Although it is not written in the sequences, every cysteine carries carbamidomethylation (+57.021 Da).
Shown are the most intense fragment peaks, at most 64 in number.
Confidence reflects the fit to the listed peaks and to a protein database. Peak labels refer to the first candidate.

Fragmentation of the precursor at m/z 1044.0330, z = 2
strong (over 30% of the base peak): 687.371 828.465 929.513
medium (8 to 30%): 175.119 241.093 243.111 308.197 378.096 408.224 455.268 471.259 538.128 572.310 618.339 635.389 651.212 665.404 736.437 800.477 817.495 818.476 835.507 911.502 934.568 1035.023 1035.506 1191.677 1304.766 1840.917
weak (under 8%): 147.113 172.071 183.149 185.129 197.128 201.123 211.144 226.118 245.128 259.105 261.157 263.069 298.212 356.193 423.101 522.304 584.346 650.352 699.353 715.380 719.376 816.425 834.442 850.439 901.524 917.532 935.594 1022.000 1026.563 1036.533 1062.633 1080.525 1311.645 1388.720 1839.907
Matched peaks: [(147.113, "y1 +K"), (261.157, "y2 +N"), (408.224, "y3 +F"), (650.352, "y5 +LE"), (1036.533, "y9"), (185.129, "b2 +LA"), (298.212, "b3 +I")]
First choice: LAIFSDKFQ[Deamidated]TGLDLEFNK (less likely) or LAIFSDKFQTGLDLEFNK selected as M+1 (less likely)

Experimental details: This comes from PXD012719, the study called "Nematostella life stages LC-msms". The sample derives from Nematostella vectensis. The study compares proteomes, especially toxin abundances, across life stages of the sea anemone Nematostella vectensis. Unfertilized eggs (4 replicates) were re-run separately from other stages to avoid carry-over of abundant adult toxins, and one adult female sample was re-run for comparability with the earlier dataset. Proteins were cut into peptides with trypsin. Instrument: Q Exactive; fragmentation: HCD.